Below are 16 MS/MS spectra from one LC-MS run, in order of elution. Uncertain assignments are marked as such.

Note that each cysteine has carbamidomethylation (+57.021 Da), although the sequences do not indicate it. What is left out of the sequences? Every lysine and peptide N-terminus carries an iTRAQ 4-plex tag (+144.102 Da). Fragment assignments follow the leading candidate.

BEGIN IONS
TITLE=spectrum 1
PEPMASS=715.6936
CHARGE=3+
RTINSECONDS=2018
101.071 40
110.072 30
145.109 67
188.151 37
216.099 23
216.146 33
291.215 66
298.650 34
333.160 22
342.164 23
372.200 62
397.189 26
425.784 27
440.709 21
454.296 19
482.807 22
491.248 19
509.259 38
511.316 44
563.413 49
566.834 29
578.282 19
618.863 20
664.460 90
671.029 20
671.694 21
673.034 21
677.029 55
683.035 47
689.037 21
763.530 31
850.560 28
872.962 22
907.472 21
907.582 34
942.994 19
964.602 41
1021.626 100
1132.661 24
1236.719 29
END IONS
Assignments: imm(Q) at 101.071, imm(H) at 110.072, cleaved tag at 145.109, a1 at 188.151, int. SQ at 216.099, b1 at 216.146, y1 at 291.215, b5-H3PO4++ at 298.650, b6-H3PO4++ at 342.164, b3-H3PO4 at 372.200, y5++ at 425.784, y6++ at 454.296, y7++ at 482.807, b4-H3PO4 at 509.259, y8++ at 511.316, y2 at 563.413, y9-NH3++ at 566.834, y10++ at 618.863, y3 at 664.460, p-H3PO4+++ at 683.035, y4 at 763.530, y5 at 850.560, y15-H3PO4++ at 872.962, y6 at 907.582, y7 at 964.602, y8 at 1021.626, y9-NH3 at 1132.661, y10 at 1236.719
Ranked matches: {"ASS[Phospho]HSSQSQGGGSVTKK": "55%", "ASSHS[Phospho]SQSQGGGSVTKK": "25%", "AS[Phospho]SHSSQSQGGGSVTKK": "15%"}
The doubt is over which residue is modified.

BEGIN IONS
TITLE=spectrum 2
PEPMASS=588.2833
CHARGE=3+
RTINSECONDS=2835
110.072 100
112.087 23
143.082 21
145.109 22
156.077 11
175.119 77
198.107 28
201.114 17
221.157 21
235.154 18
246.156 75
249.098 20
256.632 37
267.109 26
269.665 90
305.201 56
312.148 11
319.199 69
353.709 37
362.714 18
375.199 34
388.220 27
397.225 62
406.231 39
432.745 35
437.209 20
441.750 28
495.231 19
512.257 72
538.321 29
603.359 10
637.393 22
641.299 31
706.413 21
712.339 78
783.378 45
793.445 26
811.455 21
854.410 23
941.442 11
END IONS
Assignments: imm(H) at 110.072, imm(R-NH3) at 112.087, int. AA at 143.082, cleaved tag at 145.109, y1 at 175.119, b3++ at 235.154, y2 at 246.156, int. EH-H2O at 249.098, y4++ at 256.632, int. EH at 267.109, b4-H3PO4++ at 269.665, y5-H2O++ at 312.148, b5-H3PO4++ at 319.199, b6-H3PO4++ at 362.714, y3 at 375.199, b7-H3PO4++ at 406.231, b8-H3PO4++ at 441.750, y4-NH3 at 495.231, y4 at 512.257, b4-H3PO4 at 538.321, b5-H3PO4 at 637.393, y5 at 641.299, y6 at 712.339, y7 at 783.378, b7-H3PO4 at 811.455, y8 at 854.410, y9 at 941.442
Ranked matches: {"RPAS[Phospho]VSSAAAEHEAR": "99%"}

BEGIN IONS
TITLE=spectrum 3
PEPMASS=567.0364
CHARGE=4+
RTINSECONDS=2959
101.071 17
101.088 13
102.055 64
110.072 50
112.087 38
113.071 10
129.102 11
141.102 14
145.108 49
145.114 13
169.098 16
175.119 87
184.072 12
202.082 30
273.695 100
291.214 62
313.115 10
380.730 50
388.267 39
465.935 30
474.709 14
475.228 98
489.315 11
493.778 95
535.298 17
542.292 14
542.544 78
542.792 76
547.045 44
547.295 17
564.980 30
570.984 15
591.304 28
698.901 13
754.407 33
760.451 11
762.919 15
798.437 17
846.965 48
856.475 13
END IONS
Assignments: imm(Q) at 101.071, imm(E) at 102.055, imm(R-NH3) at 112.087, cleaved tag at 145.108, y1 at 175.119, y5++ at 380.730, b3 at 475.228, y7++ at 493.778, y8-H3PO4++ at 535.298, p-H3PO4++++ at 542.544, p-H3PO4++++ iso1 at 542.792, b10-H3PO4++ at 591.304, y5 at 760.451, y12-H3PO4++ at 762.919, y13-H3PO4++ at 798.437, y14-H3PO4++ at 846.965
Ranked matches: {"NSEPAEGLRT[Phospho]PEGQQKR": "90%"}

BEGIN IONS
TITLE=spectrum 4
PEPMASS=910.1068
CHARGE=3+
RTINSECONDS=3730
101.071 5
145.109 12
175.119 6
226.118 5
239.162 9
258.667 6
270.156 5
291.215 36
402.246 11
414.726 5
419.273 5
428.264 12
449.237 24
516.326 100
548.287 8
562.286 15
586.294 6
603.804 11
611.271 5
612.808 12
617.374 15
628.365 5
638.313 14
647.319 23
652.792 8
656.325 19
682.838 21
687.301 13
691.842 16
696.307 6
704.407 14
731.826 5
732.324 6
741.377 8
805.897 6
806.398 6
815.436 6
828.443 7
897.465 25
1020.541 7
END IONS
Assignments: imm(Q) at 101.071, cleaved tag at 145.109, int. PQ at 226.118, y3++ at 258.667, y1 at 291.215, y2-NH3 at 402.246, b6++ at 414.726, y2 at 419.273, b7-H3PO4++ at 449.237, y3 at 516.326, b9-H3PO4++ at 562.286, b9++ at 611.271, b10-H3PO4++ at 612.808, y4 at 617.374, b4 at 628.365, b10-H2O++ at 652.792, b11-H3PO4++ at 656.325, b12-H3PO4++ at 691.842, b11-H2O++ at 696.307, y5 at 704.407, b12-H2O++ at 731.826, b12-NH3++ at 732.324, b13-H3PO4++ at 741.377, b14-H3PO4++ at 805.897, b14-H3PO4++ iso1 at 806.398, y6-NH3 at 815.436, b6 at 828.443, b7-H3PO4 at 897.465, y8 at 1020.541
Ranked matches: {"AQQRAES[Phospho]PETSAVESTQSTPQK": "99%"}

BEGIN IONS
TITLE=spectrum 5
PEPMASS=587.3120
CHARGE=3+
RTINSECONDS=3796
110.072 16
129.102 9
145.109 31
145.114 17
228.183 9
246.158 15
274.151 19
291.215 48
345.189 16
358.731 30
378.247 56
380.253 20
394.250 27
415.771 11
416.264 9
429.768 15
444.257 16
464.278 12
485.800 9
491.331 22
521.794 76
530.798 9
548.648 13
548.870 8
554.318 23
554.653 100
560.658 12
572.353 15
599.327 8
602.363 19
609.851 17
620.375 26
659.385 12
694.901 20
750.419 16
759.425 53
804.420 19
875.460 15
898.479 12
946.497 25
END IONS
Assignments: cleaved tag at 145.109, a1 at 246.158, b1 at 274.151, y1 at 291.215, b2 at 345.189, b4++ at 358.731, y2 at 378.247, b5++ at 394.250, a3 at 416.264, b6++ at 429.768, b3 at 444.257, b7-H3PO4++ at 464.278, y3 at 491.331, b8-H3PO4++ at 521.794, p-H3PO4+++ at 554.653, y4-H2O at 602.363, y9-H3PO4++ at 609.851, y4 at 620.375, y10-H3PO4++ at 659.385, y11-H3PO4++ at 694.901, y6-H3PO4 at 804.420, y7-H3PO4 at 875.460, y8-H3PO4 at 946.497
Ranked matches: {"EAVKAAS[Phospho]DELSK": "99%"}

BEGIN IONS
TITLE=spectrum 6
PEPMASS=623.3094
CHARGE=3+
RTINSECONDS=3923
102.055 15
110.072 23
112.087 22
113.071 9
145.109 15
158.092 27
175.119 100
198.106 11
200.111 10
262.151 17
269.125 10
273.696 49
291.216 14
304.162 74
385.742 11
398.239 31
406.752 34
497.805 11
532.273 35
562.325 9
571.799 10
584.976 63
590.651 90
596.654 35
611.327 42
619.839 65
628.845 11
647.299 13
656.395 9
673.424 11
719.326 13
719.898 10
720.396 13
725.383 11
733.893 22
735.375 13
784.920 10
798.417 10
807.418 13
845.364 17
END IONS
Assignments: imm(E) at 102.055, imm(R-NH3) at 112.087, cleaved tag at 145.109, y1-NH3 at 158.092, y1 at 175.119, y2 at 304.162, b5-NH3++ at 398.239, b5++ at 406.752, b7-H3PO4++ at 497.805, y4 at 532.273, b8-H3PO4++ at 562.325, p-H3PO4+++ at 590.651, b9-H3PO4++ at 619.839, y5 at 647.299, b4 at 656.395, b11-H3PO4++ at 733.893, y12-H3PO4++ at 735.375, b12-H3PO4++ at 798.417, y7-H3PO4 at 845.364
Ranked matches: {"RLQNRIS[Phospho]EDVEER": "99%"}

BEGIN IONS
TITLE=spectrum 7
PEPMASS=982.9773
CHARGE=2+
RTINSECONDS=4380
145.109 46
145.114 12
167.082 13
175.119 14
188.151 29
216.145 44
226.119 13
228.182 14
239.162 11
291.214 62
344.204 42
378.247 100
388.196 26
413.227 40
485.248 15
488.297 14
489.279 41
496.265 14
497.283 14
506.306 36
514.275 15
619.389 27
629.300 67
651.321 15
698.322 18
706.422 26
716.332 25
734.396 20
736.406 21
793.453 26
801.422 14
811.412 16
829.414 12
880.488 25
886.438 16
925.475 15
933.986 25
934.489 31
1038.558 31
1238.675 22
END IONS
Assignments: cleaved tag at 145.109, a1 at 188.151, b1 at 216.145, y1 at 291.214, b2 at 344.204, y2 at 378.247, b3-H3PO4 at 413.227, y3-H2O at 488.297, y3-NH3 at 489.279, y3 at 506.306, b4-H3PO4 at 514.275, y4 at 619.389, b5-H3PO4 at 629.300, y5 at 706.422, b6-H3PO4 at 716.332, y6 at 793.453, b7-H3PO4 at 829.414, y7 at 880.488, b8-H3PO4 at 886.438, p-H3PO4++ at 933.986, p-H3PO4++ iso1 at 934.489, y9 at 1038.558, y11 at 1238.675
Ranked matches: {"AQS[Phospho]TDSLGTSSSLQSK": "90%", "AQST[Phospho]DSLGTSSSLQSK": "5%"}
The doubt is over which residue is modified.

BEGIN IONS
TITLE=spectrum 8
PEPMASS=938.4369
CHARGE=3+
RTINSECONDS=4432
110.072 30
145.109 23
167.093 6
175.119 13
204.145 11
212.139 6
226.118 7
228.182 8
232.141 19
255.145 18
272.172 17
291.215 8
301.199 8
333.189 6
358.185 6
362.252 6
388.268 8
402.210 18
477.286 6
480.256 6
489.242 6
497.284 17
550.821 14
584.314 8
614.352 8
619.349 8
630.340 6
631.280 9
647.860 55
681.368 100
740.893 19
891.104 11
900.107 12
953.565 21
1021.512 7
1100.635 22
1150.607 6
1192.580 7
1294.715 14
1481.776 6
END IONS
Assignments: imm(H) at 110.072, cleaved tag at 145.109, y1 at 175.119, a1 at 204.145, int. PQ at 226.118, b1 at 232.141, y2-NH3 at 255.145, y2 at 272.172, b2 at 333.189, b3-H3PO4 at 402.210, y7++ at 477.286, y4-NH3 at 480.256, b4-H3PO4 at 489.242, y4 at 497.284, y8++ at 550.821, y5 at 584.314, int. GHFK at 614.352, y9++ at 619.349, y10++ at 647.860, y6 at 681.368, y12++ at 740.893, y7 at 953.565, y8 at 1100.635, y10 at 1294.715
Ranked matches: {"STS[Phospho]SGETSSGLDADGHFKPSPQPR": "55%", "STSS[Phospho]GETSSGLDADGHFKPSPQPR": "20%", "STSSGETS[Phospho]SGLDADGHFKPSPQPR": "10%", "STSSGET[Phospho]SSGLDADGHFKPSPQPR": "10%"}
The doubt is over which residue is modified.

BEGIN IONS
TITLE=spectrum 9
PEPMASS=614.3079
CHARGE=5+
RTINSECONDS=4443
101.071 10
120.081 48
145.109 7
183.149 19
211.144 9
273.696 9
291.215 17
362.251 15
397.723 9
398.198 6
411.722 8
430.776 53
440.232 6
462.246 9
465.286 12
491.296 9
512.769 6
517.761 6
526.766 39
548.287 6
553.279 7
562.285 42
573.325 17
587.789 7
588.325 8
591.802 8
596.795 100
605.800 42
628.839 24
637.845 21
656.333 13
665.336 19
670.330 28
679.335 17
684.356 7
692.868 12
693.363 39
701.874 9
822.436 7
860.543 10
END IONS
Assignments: imm(Q) at 101.071, imm(F) at 120.081, cleaved tag at 145.109, int. PL-CO at 183.149, int. PL at 211.144, y1 at 291.215, y2 at 362.251, b6++ at 411.722, y5++ at 430.776, b7++ at 462.246, y6-H3PO4++ at 465.286, y3 at 491.296, b8-H2O++ at 517.761, b8++ at 526.766, b9-H2O++ at 553.279, b9++ at 562.285, y8-H3PO4++ at 573.325, b4 at 588.325, b10-H2O++ at 596.795, b10++ at 605.800, y9-H3PO4++ at 637.845, b11-H2O++ at 670.330, b11++ at 679.335, y10-H3PO4++ at 701.874, b6 at 822.436, y5 at 860.543
Ranked matches: {"ASREPHTEASFPLQESES[Phospho]PKEAK": "90%", "ASREPHTEASFPLQES[Phospho]ESPKEAK": "5%"}
The doubt is over which residue is modified.

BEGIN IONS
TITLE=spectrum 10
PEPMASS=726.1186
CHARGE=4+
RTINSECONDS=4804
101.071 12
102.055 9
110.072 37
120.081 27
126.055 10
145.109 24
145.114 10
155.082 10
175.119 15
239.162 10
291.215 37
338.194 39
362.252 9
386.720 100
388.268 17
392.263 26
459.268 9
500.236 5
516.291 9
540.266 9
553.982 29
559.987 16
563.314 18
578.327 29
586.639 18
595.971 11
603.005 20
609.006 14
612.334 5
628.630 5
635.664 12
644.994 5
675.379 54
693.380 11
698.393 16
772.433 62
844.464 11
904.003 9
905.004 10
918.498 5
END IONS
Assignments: imm(E) at 102.055, imm(H) at 110.072, imm(F) at 120.081, cleaved tag at 145.109, int. PG at 155.082, y1 at 291.215, y5++ at 338.194, y6++ at 386.720, y2 at 392.263, b4 at 459.268, b5 at 516.291, y4 at 578.327, b16+++ at 628.630, y5 at 675.379, b7-H3PO4 at 698.393, y6 at 772.433
Ranked matches: {"VSGAGLS[Phospho]PS[Phospho]RKSGGGHFVPPGETK": "45%", "VSGAGLS[Phospho]PSRKS[Phospho]GGGHFVPPGETK": "45%"}
The doubt is over which residue is modified.

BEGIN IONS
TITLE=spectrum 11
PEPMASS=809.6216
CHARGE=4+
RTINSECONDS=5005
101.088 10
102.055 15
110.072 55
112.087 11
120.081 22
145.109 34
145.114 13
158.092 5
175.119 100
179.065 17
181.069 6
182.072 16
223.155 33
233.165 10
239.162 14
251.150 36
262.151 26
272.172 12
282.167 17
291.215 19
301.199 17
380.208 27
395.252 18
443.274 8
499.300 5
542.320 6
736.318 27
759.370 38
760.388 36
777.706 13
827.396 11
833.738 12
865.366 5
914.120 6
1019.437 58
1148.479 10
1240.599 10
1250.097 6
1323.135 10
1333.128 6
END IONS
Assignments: imm(E) at 102.055, imm(H) at 110.072, imm(R-NH3) at 112.087, imm(F) at 120.081, cleaved tag at 145.109, y1-NH3 at 158.092, y1 at 175.119, b1 at 282.167, b2 at 395.252, int. PKE at 499.300, b3 at 542.320, y8 at 736.318, y14++ at 759.370, y9 at 865.366, y11 at 1019.437, y12 at 1148.479
Ranked matches: {"HLFS[Phospho]STENLAARS[Phospho]PKEPGEGGGTSSDR": "45%", "HLFSS[Phospho]TENLAARS[Phospho]PKEPGEGGGTSSDR": "25%", "HLFSST[Phospho]ENLAARS[Phospho]PKEPGEGGGTSSDR": "10%"}
The doubt is over which residue is modified.

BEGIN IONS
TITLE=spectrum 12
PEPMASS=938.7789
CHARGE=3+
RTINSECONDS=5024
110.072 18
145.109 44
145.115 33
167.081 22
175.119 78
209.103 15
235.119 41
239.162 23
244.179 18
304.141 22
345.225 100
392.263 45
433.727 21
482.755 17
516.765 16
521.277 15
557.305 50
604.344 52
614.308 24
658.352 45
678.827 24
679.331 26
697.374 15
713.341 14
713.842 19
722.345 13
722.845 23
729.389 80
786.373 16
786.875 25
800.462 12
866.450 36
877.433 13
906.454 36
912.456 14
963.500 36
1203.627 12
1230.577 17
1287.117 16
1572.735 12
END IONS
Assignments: imm(H) at 110.072, cleaved tag at 145.109, y1 at 175.119, int. HA at 209.103, int. PH at 235.119, y3 at 345.225, y8++ at 433.727, y10-H3PO4++ at 516.765, b9++ at 521.277, y5 at 557.305, b11++ at 614.308, y6 at 658.352, b12++ at 678.827, b12++ iso1 at 679.331, b6-NH3 at 697.374, b13-H2O++ at 713.341, b13-H2O++ iso1 at 713.842, b13++ at 722.345, y7 at 729.389, b15++ at 786.373, b15++ iso1 at 786.875, y8 at 866.450, b17-H3PO4++ at 877.433, y9 at 963.500
Ranked matches: {"IGGGREPTEGEESAGLS[Phospho]PHATPDAVR": "99%"}

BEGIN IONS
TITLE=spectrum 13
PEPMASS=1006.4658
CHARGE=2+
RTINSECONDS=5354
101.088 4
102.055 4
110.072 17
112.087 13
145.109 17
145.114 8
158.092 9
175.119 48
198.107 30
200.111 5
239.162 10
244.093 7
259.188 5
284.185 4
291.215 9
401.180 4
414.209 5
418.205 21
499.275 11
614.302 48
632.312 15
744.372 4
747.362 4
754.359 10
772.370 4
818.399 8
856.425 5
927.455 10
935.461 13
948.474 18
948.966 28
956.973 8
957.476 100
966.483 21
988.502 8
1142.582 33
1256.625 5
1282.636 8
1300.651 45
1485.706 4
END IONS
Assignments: imm(E) at 102.055, imm(R-NH3) at 112.087, cleaved tag at 145.109, y1-NH3 at 158.092, y1 at 175.119, int. EN at 244.093, y3-NH3 at 401.180, y3 at 418.205, b3-H3PO4 at 499.275, b4-H3PO4 at 614.302, y6 at 747.362, b6-H3PO4 at 772.370, y7 at 818.399, p-H3PO4++ at 957.476, y9 at 988.502, y11 at 1142.582, y13-H2O at 1282.636, y13 at 1300.651
Ranked matches: {"RES[Phospho]DGTPGGLASLENER": "90%", "RESDGT[Phospho]PGGLASLENER": "10%"}
The doubt is over which residue is modified.

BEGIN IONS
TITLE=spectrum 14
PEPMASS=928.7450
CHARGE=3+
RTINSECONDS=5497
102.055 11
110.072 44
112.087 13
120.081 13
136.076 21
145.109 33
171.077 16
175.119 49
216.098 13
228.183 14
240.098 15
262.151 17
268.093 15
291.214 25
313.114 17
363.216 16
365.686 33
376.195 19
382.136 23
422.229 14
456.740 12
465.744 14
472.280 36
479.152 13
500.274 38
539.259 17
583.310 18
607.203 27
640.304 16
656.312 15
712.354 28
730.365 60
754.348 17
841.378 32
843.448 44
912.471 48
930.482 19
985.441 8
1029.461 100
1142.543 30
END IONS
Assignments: imm(E) at 102.055, imm(H) at 110.072, imm(R-NH3) at 112.087, imm(F) at 120.081, imm(Y) at 136.076, cleaved tag at 145.109, y1 at 175.119, int. NT at 216.098, y2 at 262.151, b2 at 363.216, b5++ at 365.686, y3 at 376.195, b6++ at 422.229, b7-H2O++ at 456.740, b7++ at 465.744, a3 at 472.280, b3 at 500.274, y4 at 539.259, b4-H2O at 583.310, y5 at 640.304, b5-H2O at 712.354, b5 at 730.365, y6 at 754.348, y7 at 841.378, b6 at 843.448, b7-H2O at 912.471, b7 at 930.482, y9 at 1029.461, y10 at 1142.543
Ranked matches: {"AFHTEISSS[Phospho]ENNTLTSSNTYNSR": "40%", "AFHTEISSSENNT[Phospho]LTSSNTYNSR": "40%", "AFHTEISS[Phospho]SENNTLTSSNTYNSR": "20%"}
The doubt is over which residue is modified.

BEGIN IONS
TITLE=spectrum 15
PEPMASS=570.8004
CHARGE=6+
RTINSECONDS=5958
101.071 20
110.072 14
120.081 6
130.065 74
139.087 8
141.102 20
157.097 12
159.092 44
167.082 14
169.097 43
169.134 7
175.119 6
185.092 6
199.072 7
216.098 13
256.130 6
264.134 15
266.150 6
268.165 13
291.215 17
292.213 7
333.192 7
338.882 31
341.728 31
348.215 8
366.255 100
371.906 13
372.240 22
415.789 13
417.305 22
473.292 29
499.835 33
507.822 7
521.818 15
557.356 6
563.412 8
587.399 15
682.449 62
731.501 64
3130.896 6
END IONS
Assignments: imm(Q) at 101.071, int. PA-CO at 141.102, int. PS-CO at 157.097, imm(W) at 159.092, int. PS-H2O at 167.082, int. PA at 169.097, int. PS at 185.092, int. QS at 216.098, int. SPA at 256.130, int. PPA at 266.150, int. PAV at 268.165, y1 at 291.215, b4++ at 341.728, y4++ at 366.255, y5++ at 415.789, b1 at 417.305, b7-H3PO4++ at 473.292, y7++ at 499.835, b8-H3PO4++ at 521.818, y2 at 563.412, b4 at 682.449, y4 at 731.501
Ranked matches: {"KPPAPPS[Phospho]PVQSQS[Phospho]PSTNWSPAVPAKK": "30%", "KPPAPPS[Phospho]PVQSQSPSTNWS[Phospho]PAVPAKK": "30%", "KPPAPPS[Phospho]PVQSQSPS[Phospho]TNWSPAVPAKK": "10%", "KPPAPPS[Phospho]PVQS[Phospho]QSPSTNWSPAVPAKK": "10%"}
The doubt is over which residue is modified.

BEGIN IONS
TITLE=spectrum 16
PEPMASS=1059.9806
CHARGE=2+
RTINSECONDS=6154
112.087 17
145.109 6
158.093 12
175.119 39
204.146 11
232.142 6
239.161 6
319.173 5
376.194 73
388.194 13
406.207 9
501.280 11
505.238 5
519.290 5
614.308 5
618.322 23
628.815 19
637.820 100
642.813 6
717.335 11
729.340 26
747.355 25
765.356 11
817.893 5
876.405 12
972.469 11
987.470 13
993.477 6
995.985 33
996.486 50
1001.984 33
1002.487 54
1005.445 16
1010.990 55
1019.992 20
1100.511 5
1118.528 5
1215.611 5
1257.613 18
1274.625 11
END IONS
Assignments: imm(R-NH3) at 112.087, cleaved tag at 145.109, y1-NH3 at 158.093, y1 at 175.119, a1 at 204.146, b1 at 232.142, b2 at 319.173, y4 at 376.194, b3-H3PO4 at 388.194, b4-H3PO4 at 501.280, y5 at 505.238, y6 at 618.322, y11-H2O++ at 628.815, y11++ at 637.820, y7 at 747.355, y8 at 876.405, y9 at 1005.445, p-H3PO4++ at 1010.990, y11-NH3 at 1257.613, y11 at 1274.625
Ranked matches: {"SSS[Phospho]LMDIREEELEGGSR": "55%", "SS[Phospho]SLMDIREEELEGGSR": "40%"}
The doubt is over which residue is modified.

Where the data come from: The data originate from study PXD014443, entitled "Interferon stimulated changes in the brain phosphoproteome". Organism: Mus musculus. The study asks how type I interferon (IFN-α) changes protein phosphorylation in the brain. Primary mouse microglia and astrocytes were treated with IFN-α for 0, 5, 15 and 30 min, and cerebella of transgenic GIFN39 mice with brain-targeted IFN-α production were compared with wild-type mice. Conditions were multiplexed with isobaric labels, and peptides were split into phospho-enriched and non-phosphorylated populations with HILIC fractionation. Urea/thiourea lysis, reduction/alkylation, trypsin digestion, 4-plex iTRAQ labelling, phosphopeptide enrichment into single, multi and non-phosphorylated pools, offline HILIC fractionation (10 fractions), DDA on Q Exactive Plus. Sample conditions: material: primary astrocytes; extract: singly phosphorylated peptides; fraction: 2. Digestion enzyme: trypsin.